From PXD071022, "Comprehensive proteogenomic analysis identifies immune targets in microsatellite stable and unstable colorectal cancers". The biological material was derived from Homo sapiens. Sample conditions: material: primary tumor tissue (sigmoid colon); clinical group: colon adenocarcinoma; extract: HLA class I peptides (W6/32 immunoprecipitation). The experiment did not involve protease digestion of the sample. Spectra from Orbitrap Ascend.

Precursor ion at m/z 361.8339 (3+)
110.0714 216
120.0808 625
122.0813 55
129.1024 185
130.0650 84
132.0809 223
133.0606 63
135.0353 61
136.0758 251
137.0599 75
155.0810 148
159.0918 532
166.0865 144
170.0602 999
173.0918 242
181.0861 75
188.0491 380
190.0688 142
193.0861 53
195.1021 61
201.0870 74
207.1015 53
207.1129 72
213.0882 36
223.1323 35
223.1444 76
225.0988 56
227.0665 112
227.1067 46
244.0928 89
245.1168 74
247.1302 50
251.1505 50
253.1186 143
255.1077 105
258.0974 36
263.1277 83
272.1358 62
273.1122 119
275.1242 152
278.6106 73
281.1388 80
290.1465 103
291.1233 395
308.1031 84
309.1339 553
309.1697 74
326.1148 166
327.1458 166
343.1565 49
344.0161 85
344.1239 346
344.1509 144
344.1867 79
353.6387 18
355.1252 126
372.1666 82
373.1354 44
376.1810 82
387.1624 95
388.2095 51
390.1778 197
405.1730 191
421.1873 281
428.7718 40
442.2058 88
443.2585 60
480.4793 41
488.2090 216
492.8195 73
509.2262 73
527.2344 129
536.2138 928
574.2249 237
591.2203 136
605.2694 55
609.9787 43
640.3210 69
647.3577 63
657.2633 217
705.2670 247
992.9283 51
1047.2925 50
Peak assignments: 166.0865 y_1; 253.1186 y_2; 390.1778 y_3; 527.2344 y_4; 640.3210 y_5; 442.2058 y_7++; 201.0870 b_2; 372.1666 y_3-H2O; 509.2262 y_4-H2O; 376.1810 y_6-NH3++; 173.0918 a_2; 110.0714 imm(H); 120.0808 imm(F)
Top candidate: AEDQLHHSF
Assignment confidence: very strong
Modifications: none
Chemical formula: C47H66N14O16
Precursor mass error: +1.6 ppm
Intensity explained: 17%
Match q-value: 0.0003